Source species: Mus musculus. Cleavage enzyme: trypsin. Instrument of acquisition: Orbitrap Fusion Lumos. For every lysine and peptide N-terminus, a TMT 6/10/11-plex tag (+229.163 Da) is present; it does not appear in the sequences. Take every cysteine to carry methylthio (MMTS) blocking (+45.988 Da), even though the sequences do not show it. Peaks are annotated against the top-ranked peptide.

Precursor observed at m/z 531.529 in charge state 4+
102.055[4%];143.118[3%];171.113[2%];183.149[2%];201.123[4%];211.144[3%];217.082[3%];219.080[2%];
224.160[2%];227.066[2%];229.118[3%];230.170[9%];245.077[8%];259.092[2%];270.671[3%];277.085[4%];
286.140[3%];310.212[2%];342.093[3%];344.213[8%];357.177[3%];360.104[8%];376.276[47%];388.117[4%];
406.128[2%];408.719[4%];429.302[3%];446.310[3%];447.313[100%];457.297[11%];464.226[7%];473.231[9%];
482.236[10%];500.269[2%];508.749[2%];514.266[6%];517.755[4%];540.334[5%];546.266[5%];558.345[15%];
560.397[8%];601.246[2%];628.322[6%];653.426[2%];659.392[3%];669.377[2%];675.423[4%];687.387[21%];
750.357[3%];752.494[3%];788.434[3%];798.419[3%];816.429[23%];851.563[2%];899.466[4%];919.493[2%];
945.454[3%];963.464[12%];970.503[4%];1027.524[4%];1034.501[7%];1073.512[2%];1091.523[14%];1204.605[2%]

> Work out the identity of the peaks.
376.276 y1 +K, 447.313 y2 +A, 224.160 y2(2+), 560.397 y3 +I, 675.423 y4 +N(+0.98), 919.493 y6 +DE, 344.213 b1 +N, 457.297 b2 +L, 558.345 b3 +T, 687.387 b4 +E, 816.429 b5 +E, 963.464 b6 +M(+15.99), 1034.501 b7 +A, 1091.523 b8 +G, 1204.605 b9 +L, 540.334 b3-H2O, 669.377 b4-H2O, 798.419 b5-H2O, 899.466 b6-CH4SO, 945.454 b6-H2O, 970.503 b7-CH4SO, 1027.524 b8-CH4SO, 1073.512 b8-H2O, 429.302 a2, 659.392 a4, 788.434 a5, 143.118 int(GL-CO), 171.113 int(GL), 201.123 int(LD-CO), 217.082 int(DE-CO), 219.080 int(M(+15.99)A), 227.066 int(DE-H2O), 229.118 int(LD), 245.077 int(DE), 259.092 int(EE), 277.085 int(EM(+15.99)), 286.140 int(GLD), 342.093 int(DEN(+0.98)-H2O), 357.177 int(AGLD), 360.104 int(DEN(+0.98)), 388.117 int(EEM(+15.99)-H2O), 406.128 int(EEM(+15.99)), 102.055 immonium E, 230.170 tag ion

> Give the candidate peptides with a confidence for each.
1) NLTEEM(+15.99)AGLDEN(+0.98)IAK, probability 0.98